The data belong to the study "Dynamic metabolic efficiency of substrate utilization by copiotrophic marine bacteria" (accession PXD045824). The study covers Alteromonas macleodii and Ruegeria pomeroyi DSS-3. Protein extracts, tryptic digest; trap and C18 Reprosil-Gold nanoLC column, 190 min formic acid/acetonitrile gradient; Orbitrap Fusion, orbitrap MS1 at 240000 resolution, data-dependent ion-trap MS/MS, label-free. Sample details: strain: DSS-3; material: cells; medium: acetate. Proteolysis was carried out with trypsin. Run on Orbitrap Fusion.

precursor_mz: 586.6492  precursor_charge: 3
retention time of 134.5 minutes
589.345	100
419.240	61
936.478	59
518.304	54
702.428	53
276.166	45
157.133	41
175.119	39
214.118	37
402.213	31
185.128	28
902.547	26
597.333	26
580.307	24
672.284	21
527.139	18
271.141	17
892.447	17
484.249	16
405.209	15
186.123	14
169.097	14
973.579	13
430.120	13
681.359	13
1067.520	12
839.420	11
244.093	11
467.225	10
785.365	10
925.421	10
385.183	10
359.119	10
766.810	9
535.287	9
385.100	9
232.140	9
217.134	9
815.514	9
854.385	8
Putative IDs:
  ALEDDQLASLLAVPFR - 99%
PTMs: none; Intensity explained: 55%; Backbone bonds with an ion: 10 of 15; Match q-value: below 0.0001; Protein match: ABC transporter, transmembrane ATP-binding protein, putative (SPO0574, Q5LVX1); Protein positions: 682-697; Organism: Ruegeria pomeroyi
Fragment ions: {"y5": 589.345, "y3": 419.240, "y4": 518.304, "y6": 702.428, "a2": 157.133, "y1": 175.119, "y3-NH3": 402.213, "b2": 185.128, "y8": 902.547, "b6": 672.284, "y9": 973.579, "int DQ": 244.093, "b7": 785.365, "b9-H2O": 925.421, "int DDQ": 359.119, "y7": 815.514}